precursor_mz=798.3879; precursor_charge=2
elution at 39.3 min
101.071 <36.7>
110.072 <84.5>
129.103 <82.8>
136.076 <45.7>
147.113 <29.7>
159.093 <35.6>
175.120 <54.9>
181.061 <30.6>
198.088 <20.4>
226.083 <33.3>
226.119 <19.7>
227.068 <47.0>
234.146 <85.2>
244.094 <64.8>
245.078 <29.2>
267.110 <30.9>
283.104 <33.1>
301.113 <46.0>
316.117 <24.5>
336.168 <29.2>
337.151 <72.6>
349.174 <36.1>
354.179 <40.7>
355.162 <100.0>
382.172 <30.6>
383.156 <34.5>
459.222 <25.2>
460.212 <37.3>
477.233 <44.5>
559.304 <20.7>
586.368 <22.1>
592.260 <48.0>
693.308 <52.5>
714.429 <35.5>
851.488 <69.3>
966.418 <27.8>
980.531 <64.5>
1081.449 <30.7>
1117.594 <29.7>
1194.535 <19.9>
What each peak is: 175.120 -> y1, 586.368 -> y5, 714.429 -> y6, 851.488 -> y7, 980.531 -> y8, 1117.594 -> y9, 559.304 -> y9(2+), 245.078 -> b2, 316.117 -> b3, 227.068 -> b2-18, 101.071 -> imm Q, 110.072 -> imm H, 136.076 -> imm Y
Call: EDAYHEHQANLLR (confidence 0.99)
Modifications: none; Elemental formula: C68H102N22O23; Precursor error: +7.8 ppm; Share of listed intensity explained: 33%; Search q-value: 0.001; Protein match: Splicing factor, proline- and glutamine-rich (SFPQ, P23246); Termini: one end was not made by the enzyme; Stretches of unproven order: E1-D2, A9-L12

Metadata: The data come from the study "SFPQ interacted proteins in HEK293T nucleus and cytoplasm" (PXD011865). Source species: Homo sapiens. The study examines how the splicing factor SFPQ supports EMCV replication, including its relocation to the cytoplasm and interaction with ribosomal proteins. Endogenous SFPQ was immunoprecipitated from nuclear and cytoplasmic fractions of HEK293T cells, and interacting proteins were identified by mass spectrometry. Digestion of the proteins employed trypsin. Setup: LTQ Orbitrap Elite, HCD.